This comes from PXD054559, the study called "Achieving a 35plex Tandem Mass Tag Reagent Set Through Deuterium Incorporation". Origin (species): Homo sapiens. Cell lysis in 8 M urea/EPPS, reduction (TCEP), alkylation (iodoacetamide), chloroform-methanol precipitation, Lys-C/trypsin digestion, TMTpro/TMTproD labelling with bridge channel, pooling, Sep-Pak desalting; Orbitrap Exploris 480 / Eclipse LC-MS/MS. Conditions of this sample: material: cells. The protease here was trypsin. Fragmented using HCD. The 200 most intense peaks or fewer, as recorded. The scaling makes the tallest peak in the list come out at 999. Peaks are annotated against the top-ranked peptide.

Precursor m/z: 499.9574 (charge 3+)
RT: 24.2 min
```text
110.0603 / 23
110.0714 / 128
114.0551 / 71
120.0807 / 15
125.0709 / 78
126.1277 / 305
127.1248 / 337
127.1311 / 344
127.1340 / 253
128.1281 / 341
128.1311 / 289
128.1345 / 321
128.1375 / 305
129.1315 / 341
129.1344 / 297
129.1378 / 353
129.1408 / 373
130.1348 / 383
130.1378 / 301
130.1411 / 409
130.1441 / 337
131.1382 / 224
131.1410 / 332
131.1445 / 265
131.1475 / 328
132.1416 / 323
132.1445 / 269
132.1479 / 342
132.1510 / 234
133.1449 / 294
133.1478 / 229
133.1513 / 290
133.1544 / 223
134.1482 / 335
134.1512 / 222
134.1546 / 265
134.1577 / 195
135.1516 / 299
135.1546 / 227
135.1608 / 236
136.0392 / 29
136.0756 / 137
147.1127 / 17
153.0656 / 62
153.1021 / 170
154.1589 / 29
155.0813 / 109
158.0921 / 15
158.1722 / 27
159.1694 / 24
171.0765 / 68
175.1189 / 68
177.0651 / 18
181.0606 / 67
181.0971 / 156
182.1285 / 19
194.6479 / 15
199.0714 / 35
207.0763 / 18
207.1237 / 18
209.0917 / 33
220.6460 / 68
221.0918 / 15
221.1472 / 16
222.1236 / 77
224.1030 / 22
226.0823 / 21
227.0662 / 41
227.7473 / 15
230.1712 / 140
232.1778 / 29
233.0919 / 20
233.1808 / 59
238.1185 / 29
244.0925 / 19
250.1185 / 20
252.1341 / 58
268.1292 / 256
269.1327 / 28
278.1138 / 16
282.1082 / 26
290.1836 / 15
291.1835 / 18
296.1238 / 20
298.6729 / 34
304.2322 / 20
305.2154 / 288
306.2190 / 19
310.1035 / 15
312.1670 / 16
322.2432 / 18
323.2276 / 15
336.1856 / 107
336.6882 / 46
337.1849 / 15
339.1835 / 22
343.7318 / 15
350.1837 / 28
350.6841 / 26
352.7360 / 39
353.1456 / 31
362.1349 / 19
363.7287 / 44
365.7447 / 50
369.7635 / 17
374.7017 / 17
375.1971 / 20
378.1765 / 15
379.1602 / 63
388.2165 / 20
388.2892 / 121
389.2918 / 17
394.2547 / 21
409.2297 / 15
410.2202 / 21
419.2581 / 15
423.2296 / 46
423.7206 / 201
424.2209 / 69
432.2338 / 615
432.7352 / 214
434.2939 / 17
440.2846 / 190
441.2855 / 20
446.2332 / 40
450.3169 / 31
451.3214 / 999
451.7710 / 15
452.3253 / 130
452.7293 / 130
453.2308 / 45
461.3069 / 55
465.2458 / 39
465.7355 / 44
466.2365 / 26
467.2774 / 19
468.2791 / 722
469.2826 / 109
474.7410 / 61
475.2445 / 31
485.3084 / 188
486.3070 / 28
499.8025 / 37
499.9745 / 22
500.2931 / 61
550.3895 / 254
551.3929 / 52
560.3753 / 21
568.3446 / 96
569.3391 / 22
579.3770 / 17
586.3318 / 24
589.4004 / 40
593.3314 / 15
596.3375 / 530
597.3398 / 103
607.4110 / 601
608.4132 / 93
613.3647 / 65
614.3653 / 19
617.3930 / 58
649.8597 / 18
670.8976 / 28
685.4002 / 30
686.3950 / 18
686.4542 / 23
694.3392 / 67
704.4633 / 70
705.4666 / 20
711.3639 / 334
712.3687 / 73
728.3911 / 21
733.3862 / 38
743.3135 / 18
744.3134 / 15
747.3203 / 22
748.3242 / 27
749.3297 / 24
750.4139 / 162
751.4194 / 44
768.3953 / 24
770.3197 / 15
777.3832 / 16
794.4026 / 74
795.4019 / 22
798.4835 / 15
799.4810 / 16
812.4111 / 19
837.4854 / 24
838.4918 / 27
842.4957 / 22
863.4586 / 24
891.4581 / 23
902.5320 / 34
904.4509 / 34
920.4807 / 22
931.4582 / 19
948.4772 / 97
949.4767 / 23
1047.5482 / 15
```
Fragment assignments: 451.3214 is y1 +K(+304.21) | 550.3895 is y2 +V | 607.4110 is y3 +G | 704.4633 is y4 +P | 352.7360 is y4^2+ | 394.2547 is y5^2+ +T(-18.01) | 902.5320 is y6 +D | 451.7710 is y6^2+ | 468.2791 is b1 +(+304.21)-Y | 596.3375 is b2 +Q | 711.3639 is b3 +D | 794.4026 is b4 +T(-18.01) | 891.4581 is b5 +P | 948.4772 is b6 +G | 1047.5482 is b7 +V | 434.2939 is y1-NH3 | 589.4004 is y3-H2O | 686.4542 is y4-H2O | 694.3392 is b3-NH3 | 777.3832 is b4-NH3 | 931.4582 is b6-NH3 | 440.2846 is a1 | 568.3446 is a2 | 863.4586 is a5 | 920.4807 is a6 | 153.1021 is int(T(-18.01)P-CO) | 155.0813 is int(PG) | 171.0765 is int(DT(-18.01)-CO) | 181.0606 is int(DT(-18.01)-H2O) | 181.0971 is int(T(-18.01)P) | 199.0714 is int(DT(-18.01)) | 238.1185 is int(T(-18.01)PG) | 244.0925 is int(QD) | 278.1138 is int(DT(-18.01)P-H2O) | 296.1238 is int(DT(-18.01)P) | 353.1456 is int(DT(-18.01)PG) | 136.0756 is Imm-Y | 305.2154 is whole tag | 126.1277 is reporter | 127.1248 is reporter | 127.1311 is reporter | 127.1340 is reporter | 128.1281 is reporter | 128.1311 is reporter | 128.1345 is reporter | 128.1375 is reporter | 129.1315 is reporter | 129.1344 is reporter | 129.1378 is reporter | 129.1408 is reporter | 130.1348 is reporter | 130.1378 is reporter | 130.1411 is reporter | 130.1441 is reporter | 131.1382 is reporter | 131.1410 is reporter | 131.1445 is reporter | 131.1475 is reporter | 132.1416 is reporter | 132.1445 is reporter | 132.1479 is reporter | 132.1510 is reporter | 133.1449 is reporter | 133.1478 is reporter | 133.1513 is reporter | 133.1544 is reporter | 134.1482 is reporter | 134.1512 is reporter | 134.1546 is reporter | 134.1577 is reporter | 135.1516 is reporter | 135.1546 is reporter | 135.1608 is reporter | 306.2190 is whole tag isotope | 441.2855 is a1 isotope | 452.3253 is y1 isotope | 469.2826 is b1 isotope | 551.3929 is y2 isotope | 597.3398 is b2 isotope | 608.4132 is y3 isotope | 705.4666 is y4 isotope | 712.3687 is b3 isotope | 795.4019 is b4 isotope | 949.4767 is b6 isotope
Peptide: (+304.21)-YQDT(-18.01)PGVK(+304.21) (prob. 90%)
PTMs: a TMTpro tag on the N-terminus, dehydration on T4 and a TMTpro tag on K8 | Calculated monoisotopic mass: 1496.8484 Da | Precursor error: +1.3 ppm | Bonds covered: 7 of 7 | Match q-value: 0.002 | Organism: Homo sapiens | Measured neutral mass: 1496.850 Da | Stretches of unproven order: none